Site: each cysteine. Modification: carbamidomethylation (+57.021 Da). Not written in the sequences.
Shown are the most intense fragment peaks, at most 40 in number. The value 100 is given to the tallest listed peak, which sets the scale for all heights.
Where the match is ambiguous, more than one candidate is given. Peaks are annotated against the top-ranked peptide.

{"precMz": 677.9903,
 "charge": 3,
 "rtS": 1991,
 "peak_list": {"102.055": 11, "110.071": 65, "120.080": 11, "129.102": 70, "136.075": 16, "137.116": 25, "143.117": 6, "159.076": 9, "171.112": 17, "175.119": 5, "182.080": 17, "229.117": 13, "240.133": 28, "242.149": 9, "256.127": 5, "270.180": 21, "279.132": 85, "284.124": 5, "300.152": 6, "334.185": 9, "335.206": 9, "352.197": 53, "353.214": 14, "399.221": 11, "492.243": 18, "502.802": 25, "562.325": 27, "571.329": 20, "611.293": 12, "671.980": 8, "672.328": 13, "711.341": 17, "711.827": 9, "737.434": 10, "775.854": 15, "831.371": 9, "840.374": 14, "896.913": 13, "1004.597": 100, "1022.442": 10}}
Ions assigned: 129.102 [y1-H2O]; 240.133 [b2]; 711.341 [y13^2]; 775.854 [y14^2]; 353.214 [b3]; 840.374 [y15^2]; 896.913 [y16^2]; 611.293 [b5]; 102.055 [immonium E]; 1022.442 [y9]; 335.206 [b3-H2O]; 831.371 [y15-H2O^2]; 671.980 [precursor-H2O^3]
Proposed sequence: (pyro)-QKLEEAEKAADESERGMK, 90%
Modified residues: cyclisation to pyroglutamate on the N-terminus; Calculated mass: 2030.9579 Da; Precursor error: -4.3 ppm; Matched intensity: 27%; Precursor neutral mass: 2030.949 Da

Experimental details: The biological source of the sample is Homo sapiens. The sample: material: cell lysate; method: SILAC, Q Exactive; silac pair: MCF-10A vs MCF-7. The spectra were recorded with HCD fragmentation.